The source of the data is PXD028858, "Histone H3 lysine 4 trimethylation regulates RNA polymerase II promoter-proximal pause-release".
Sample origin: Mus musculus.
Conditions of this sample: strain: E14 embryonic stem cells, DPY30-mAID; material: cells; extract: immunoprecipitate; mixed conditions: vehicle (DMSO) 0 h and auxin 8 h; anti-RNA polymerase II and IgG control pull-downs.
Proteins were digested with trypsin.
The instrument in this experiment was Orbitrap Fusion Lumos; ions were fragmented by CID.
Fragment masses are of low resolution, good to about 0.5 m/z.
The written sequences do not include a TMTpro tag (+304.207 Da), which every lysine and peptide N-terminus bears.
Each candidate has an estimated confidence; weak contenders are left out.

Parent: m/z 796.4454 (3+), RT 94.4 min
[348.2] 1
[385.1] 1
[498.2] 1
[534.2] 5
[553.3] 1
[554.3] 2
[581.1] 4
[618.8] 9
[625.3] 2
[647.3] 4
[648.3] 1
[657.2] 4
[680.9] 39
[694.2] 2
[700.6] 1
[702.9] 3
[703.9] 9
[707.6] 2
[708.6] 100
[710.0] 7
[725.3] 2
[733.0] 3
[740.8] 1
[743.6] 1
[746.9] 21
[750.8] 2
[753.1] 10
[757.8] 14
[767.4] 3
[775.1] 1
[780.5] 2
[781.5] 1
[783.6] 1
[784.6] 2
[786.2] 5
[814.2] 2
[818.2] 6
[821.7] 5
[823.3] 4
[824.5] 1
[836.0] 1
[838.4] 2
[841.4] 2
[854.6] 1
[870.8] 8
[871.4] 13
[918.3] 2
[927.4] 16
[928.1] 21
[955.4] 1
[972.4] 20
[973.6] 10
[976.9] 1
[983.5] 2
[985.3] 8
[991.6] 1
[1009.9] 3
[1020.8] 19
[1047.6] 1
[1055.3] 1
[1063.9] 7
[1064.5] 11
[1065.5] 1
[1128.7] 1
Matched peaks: 534.2 y5+; 647.3 y6+; 972.4 y9+; 702.9 y10++; 767.4 y11++; 818.2 y12++; 918.3 y14++; 708.6 b7++; 821.7 b9++; 871.4 b10++; 927.4 b11++; 985.3 b12++; 1020.8 b13++; 1064.5 b14++; 648.3 y6+ isotope; 973.6 y9+ isotope
Match: TFTVTEKPEVIDASEL
Match probability: 0.99
Calculated monoisotopic mass: 2386.3129 Da
Mass error: +0.6 ppm
Explained intensity: 51%
Cleavages seen: 11 of 15
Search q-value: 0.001
Cleavage: one end was not made by the enzyme